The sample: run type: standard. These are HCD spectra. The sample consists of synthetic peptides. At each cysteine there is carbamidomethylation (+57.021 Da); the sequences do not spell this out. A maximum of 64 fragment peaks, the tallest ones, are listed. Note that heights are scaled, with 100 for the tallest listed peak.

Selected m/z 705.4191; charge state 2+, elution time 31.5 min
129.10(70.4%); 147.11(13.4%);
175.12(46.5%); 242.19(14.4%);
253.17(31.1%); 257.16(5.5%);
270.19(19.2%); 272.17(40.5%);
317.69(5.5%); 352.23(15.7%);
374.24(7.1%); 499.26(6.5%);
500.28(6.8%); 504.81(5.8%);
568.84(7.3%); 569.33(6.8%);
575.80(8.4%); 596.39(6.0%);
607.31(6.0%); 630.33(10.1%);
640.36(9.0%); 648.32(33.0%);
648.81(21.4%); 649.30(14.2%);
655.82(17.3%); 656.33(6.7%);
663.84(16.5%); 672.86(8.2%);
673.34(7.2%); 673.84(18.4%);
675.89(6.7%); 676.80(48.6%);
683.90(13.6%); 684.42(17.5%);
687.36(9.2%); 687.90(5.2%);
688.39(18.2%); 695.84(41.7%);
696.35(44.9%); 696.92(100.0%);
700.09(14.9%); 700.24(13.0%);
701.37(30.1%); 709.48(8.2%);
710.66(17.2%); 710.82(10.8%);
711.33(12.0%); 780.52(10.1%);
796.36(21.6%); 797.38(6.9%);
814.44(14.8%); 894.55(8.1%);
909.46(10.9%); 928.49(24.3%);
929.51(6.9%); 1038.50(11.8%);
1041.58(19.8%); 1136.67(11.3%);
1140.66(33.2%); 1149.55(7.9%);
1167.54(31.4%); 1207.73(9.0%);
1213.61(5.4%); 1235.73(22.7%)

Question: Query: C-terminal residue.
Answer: Arginine, written R.

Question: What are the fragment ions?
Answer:
p-17^2 696.92
y1 175.12
y10 1140.66
b2-17 253.17
y6 701.37
y8 928.49
b11 1235.73
y9 1041.58
b2 270.19
b3-17 352.23
y7 814.44
b10 1136.67
y5 630.33
b7 780.52
y11-17^2 640.36
a11 1207.73
b6 709.48
b8 894.55
b10^2 568.84
y4-17 499.26
b5 596.39
b9^2 504.81
y2-17 257.16

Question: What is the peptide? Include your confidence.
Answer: LRVLNLANNQVR (confidence 99%)

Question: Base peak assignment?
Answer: Peak m/z 696.92 -> p-17^2: the whole peptide after loss of ammonia.